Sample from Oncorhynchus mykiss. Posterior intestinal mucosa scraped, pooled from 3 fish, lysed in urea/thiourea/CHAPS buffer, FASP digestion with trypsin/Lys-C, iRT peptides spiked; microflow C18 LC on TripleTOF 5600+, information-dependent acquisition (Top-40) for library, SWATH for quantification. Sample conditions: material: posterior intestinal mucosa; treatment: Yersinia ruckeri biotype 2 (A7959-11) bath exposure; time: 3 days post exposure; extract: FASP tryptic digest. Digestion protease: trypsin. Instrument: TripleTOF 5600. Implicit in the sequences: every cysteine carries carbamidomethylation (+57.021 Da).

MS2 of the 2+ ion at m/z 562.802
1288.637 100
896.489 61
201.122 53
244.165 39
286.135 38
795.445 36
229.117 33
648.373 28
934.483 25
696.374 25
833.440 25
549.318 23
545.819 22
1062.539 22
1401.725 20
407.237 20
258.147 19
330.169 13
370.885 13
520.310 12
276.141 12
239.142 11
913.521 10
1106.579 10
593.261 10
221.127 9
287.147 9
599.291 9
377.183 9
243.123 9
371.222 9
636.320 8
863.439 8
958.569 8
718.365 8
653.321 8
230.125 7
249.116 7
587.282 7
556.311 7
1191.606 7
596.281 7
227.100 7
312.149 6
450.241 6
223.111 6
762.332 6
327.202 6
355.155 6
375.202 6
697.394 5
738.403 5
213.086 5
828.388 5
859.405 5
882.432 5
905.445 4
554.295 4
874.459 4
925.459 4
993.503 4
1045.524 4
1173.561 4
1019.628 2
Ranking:
1) DLTFQLYPK, 0.99
Mods: none
Formula: C54H81N11O15
Monoisotopic mass: 1123.5914 Da
Matched intensity: 36%
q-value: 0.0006
Annotated peaks: [(201.122, "a2"), (229.117, "b2"), (244.165, "y2"), (330.169, "b3"), (377.183, "int. TFQ"), (407.237, "y3"), (520.310, "y4"), (554.295, "parent-NH3 2+"), (587.282, "b5-H2O"), (648.373, "y5"), (718.365, "b6"), (795.445, "y6"), (863.439, "b7-H2O"), (896.489, "y7")]